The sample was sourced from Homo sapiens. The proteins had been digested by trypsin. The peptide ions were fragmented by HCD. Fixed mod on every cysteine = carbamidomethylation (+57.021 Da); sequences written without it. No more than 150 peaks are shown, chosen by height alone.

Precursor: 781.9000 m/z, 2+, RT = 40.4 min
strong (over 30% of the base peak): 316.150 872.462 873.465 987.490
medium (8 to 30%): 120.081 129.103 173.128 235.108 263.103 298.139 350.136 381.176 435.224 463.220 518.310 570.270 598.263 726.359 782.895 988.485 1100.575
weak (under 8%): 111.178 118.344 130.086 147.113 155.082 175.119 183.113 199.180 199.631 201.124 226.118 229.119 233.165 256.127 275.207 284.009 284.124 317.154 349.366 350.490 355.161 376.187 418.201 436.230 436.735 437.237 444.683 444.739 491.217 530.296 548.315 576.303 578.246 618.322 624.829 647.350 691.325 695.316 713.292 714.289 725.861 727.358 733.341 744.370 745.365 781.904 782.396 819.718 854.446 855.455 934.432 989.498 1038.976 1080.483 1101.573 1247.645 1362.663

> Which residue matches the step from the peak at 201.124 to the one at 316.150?
With a residue mass of 115.027, aspartate (D) matches the gap of 115.026.

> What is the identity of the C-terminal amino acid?
Lysine, symbol K.

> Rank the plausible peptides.
LSDFIDPQEGWKK
Confidence: very strong, 99%

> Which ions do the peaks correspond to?
120.08 [Imm-F] | 129.10 [y_1-H2O] | 130.09 [y_1-NH3] | 147.11 [y_1] | 173.13 [a_2] | 183.11 [b_2-H2O] | 201.12 [b_2] | 226.12 [int. PQ] | 229.12 [int. ID] | 235.11 [int. DF-CO] | 263.10 [int. DF] | 275.21 [y_2] | 298.14 [b_3-H2O] | 316.15 [b_3] | 317.15 [b_3 13C] | 350.14 [int. SDF] | 355.16 [int. PQE] | 376.19 [int. DFI] | 435.22 [a_4] | 436.23 [a_4 13C] | 436.74 [y_7(2+)] | 437.24 [y_7(2+) 13C] | 463.22 [b_4] | 491.22 [int. DFID] | 518.31 [y_4] | 576.30 [b_5] | 598.26 [int. PQEGW] | 647.35 [y_5] | 691.33 [b_6] | 726.36 [int. PQEGWK] | 727.36 [int. PQEGWK 13C] | 854.45 [y_7-H2O] | 855.46 [y_7-H2O 13C] | 872.46 [y_7] | 873.47 [y_7 13C] | 987.49 [y_8] | 988.49 [y_8 13C] | 1100.58 [y_9] | 1101.57 [y_9 13C] | 1247.65 [y_10] | 1362.66 [y_11]

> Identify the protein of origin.
Interleukin-1 receptor-associated kinase 4 (IRAK4, Q9NWZ3), residues 22 to 34.